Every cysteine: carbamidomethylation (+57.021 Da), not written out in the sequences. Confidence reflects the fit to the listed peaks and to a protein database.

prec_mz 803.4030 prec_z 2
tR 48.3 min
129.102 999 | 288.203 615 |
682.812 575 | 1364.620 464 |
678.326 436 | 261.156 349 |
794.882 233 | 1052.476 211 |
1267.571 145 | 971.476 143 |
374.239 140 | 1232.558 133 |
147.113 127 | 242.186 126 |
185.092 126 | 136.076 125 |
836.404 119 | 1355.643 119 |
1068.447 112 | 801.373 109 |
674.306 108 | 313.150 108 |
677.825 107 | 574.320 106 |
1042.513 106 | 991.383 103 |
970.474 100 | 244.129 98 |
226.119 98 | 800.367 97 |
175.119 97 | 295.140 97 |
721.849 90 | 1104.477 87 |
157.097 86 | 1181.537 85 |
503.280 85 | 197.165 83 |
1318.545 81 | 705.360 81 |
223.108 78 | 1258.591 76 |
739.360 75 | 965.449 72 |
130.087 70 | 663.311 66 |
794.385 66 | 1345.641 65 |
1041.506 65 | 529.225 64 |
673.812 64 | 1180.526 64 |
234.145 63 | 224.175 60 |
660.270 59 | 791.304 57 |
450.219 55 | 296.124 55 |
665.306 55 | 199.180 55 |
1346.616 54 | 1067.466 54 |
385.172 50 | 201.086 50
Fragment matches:
| m/z | ion |
|---|---|
| 129.102 | y1-H2O |
| 130.087 | y1-NH3 |
| 147.113 | y1 |
| 157.097 | internal-PS-CO |
| 185.092 | internal-PS |
| 201.086 | internal-AE |
| 224.175 | b2-H2O |
| 242.186 | b2 |
| 244.129 | y2-NH3 |
| 261.156 | y2 |
| 295.140 | internal-PSQ-H2O |
| 313.150 | internal-PSQ |
| 374.239 | y3 |
| 503.280 | y4 |
| 529.225 | internal-PSQSE |
| 574.320 | y5 |
| 660.270 | internal-PSQSEM |
| 673.812 | y12-H2O++ |
| 674.306 | y12-NH3++ |
| 682.812 | y12++ |
| 705.360 | y6 |
| 739.360 | y13++ |
| 794.882 | precursor-NH3++ |
| 836.404 | y7 |
| 965.449 | y8 |
| 1052.476 | y9 |
| 1180.526 | y10 |
| 1181.537 | y10 iso1 |
| 1232.558 | b11 |
| 1267.571 | y11 |
| 1345.641 | b12 |
| 1346.616 | y12-H2O |
| 1364.620 | y12 |
Rank 1: KLPSQSEMMAEINK
Confidence in the match: 0.99
Chemical formula: C67H116N18O23S2
Monoisotopic mass: 1604.7902 Da
Error: +0.8 ppm
Matched intensity: 60%
Protein: Flavin-containing monooxygenase 5 (Fmo5, P97872)
Taxon: Mus musculus
Precursor neutral mass: 1604.791 Da
Order not fixed by the main ion series: none

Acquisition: The sample analysed here came from Mus musculus. Sample conditions: strain: C57BL/6; material: jejunum enterocytes. Digest: trypsin. Which fragmentation method? HCD.